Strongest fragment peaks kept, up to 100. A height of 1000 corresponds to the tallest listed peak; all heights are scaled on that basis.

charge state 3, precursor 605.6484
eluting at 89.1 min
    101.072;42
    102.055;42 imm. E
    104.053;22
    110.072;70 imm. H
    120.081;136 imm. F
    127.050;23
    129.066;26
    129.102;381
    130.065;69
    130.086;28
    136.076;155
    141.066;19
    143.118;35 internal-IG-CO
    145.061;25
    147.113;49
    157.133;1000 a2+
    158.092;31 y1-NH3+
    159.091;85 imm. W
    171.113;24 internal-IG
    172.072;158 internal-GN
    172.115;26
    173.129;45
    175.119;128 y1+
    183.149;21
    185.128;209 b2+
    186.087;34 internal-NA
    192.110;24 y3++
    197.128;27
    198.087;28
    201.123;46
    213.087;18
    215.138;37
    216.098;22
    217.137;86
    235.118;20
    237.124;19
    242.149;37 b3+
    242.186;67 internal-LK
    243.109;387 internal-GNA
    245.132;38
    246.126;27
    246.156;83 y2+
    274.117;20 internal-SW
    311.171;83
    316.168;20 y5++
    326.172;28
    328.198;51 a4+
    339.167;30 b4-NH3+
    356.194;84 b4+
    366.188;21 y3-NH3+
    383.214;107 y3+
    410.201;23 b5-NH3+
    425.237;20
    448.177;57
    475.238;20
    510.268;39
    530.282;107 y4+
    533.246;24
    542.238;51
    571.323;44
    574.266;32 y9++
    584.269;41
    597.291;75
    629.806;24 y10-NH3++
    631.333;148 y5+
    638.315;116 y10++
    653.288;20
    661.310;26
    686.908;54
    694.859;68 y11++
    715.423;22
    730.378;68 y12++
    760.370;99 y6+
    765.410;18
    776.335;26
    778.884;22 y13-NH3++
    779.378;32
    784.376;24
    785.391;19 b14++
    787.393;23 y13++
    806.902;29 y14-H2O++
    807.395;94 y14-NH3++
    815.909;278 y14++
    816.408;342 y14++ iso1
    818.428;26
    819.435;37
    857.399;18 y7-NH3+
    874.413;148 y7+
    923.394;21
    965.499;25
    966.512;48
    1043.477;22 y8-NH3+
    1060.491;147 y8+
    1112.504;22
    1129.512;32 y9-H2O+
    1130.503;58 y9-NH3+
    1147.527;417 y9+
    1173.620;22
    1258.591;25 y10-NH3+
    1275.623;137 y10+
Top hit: AIGNALKSWNETFHAR - 0.99
Modifications: none; Chemical formula: C81H123N25O23; Monoisotopic mass: 1813.9224 Da; Precursor mass error: +0.6 ppm; Explained intensity: 71%; Bond coverage: 14 of 15; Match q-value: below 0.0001; From protein: ATP synthase peripheral stalk subunit d, mitochondrial (Atp5pd, Q9DCX2); Residues the ladder does not order: A1-I2

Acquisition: Sample organism: Mus musculus. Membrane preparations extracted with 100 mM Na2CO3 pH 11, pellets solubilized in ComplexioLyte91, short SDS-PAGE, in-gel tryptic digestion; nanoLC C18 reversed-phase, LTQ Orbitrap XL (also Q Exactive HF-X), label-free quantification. Sample conditions: genotype: wild type; material: heart; extract: integral membrane fraction (carbonate-extracted); time: adult. The digest was prepared with trypsin.